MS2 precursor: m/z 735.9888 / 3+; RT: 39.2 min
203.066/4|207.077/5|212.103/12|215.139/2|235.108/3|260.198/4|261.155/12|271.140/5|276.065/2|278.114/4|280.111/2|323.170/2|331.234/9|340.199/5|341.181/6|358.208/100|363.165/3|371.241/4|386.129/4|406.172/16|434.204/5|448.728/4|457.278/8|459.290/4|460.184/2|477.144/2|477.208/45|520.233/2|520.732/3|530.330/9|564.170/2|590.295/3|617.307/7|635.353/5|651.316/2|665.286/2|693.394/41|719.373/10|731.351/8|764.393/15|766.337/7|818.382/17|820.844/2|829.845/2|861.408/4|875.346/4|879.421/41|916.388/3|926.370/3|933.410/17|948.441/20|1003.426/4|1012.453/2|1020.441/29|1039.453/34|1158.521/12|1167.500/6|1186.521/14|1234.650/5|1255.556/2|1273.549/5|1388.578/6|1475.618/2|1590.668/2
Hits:
#1 ITRYTEDC(+57.02)FSDSNC(+57.02)VPNK	0.99
Chemical formula: C91H140N26O34S2 | Intensity explained: 62% | Protein match: Zinc finger protein 644 (ZNF644, Q9H582) | Residues: 300-317 | Neutral mass: 2204.945 Da | Order not fixed by the main ion series: I1-T2, Y4-T5, N17-K18
Assigned peaks: 203.066 is int. SD, 212.103 is int. PN, 215.139 is b2, 235.108 is int. FS, 261.155 is y2, 276.065 is int. DC(+57.02), 340.199 is y3-H2O, 341.181 is y3-NH3, 358.208 is y3, 371.241 is b3, 457.278 is y4, 520.233 is b8^2, 617.307 is y5, 635.353 is b5, 731.351 is y6, 764.393 is b6, 818.382 is y7, 861.408 is b7-H2O, 875.346 is b14^2, 879.421 is b7, 916.388 is y8-NH3, 933.410 is y8, 1020.441 is y9, 1039.453 is b8, 1158.521 is a9, 1167.500 is y10, 1186.521 is b9, 1273.549 is b10, 1388.578 is b11, 1475.618 is b12

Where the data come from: Taxon: Homo sapiens. The sample: strain: U2OS; treatment: hydroxyurea; time: 24 h; extract: His10-SUMO-2 conjugate purification (denaturing). Peptides were produced with trypsin as the protease. Tandem mass spectra were obtained by HCD.